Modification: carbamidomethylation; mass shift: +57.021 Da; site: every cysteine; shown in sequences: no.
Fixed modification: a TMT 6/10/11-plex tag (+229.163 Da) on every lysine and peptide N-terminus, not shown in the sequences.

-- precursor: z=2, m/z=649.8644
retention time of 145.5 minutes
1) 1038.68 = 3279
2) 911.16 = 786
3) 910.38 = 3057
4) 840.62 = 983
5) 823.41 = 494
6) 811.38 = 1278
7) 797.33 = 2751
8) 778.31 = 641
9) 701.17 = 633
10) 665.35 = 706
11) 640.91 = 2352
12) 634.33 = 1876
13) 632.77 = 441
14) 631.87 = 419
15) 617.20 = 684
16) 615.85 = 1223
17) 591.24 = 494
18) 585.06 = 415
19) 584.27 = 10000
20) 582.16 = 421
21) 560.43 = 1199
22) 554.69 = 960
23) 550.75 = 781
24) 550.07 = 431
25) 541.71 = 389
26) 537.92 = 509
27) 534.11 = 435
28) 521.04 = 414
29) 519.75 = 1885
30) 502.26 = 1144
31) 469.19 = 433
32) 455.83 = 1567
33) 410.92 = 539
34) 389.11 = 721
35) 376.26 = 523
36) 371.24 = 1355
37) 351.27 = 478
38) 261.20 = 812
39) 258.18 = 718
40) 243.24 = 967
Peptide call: GAYLYLQEL
Match confidence: confident, 99%
Next best: -
PTMs: only the fixed ones | Formula: C59[13C]4H96N11[15N]O17 | Theoretical neutral mass: 1297.7121 Da | Precursor error: +1.7 ppm | Matched intensity: 40% | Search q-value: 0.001 | From protein: Ribosomal protein L15 (PAPYR_7334, A0ABQ8UDB3) | Location: 2-10 | Measured neutral mass: 1297.714 Da | Peptide ends: one end was not made by the enzyme | Residues whose order the peaks leave open: G1-Y3, E8-L9
Matched peaks:
y2-18	243.24
y2	261.20
y3-18	371.24
y3	389.11
y4	502.26
b4	634.33
prec-18(2+)	640.91
y5	665.35
y6	778.31
b5	797.33
b6	910.38
b7	1038.68

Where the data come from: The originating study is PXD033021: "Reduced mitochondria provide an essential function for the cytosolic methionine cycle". Sample: Paratrimastix pyriformis. Conditions of this sample: material: cells; tmt channels: differential centrifugation subcellular fractions (LOPIT). For digestion, trypsin was used. Acquisition details: instrument Orbitrap Fusion, fragmentation CID. Low-resolution MS/MS; allow 0.5 m/z on fragment masses.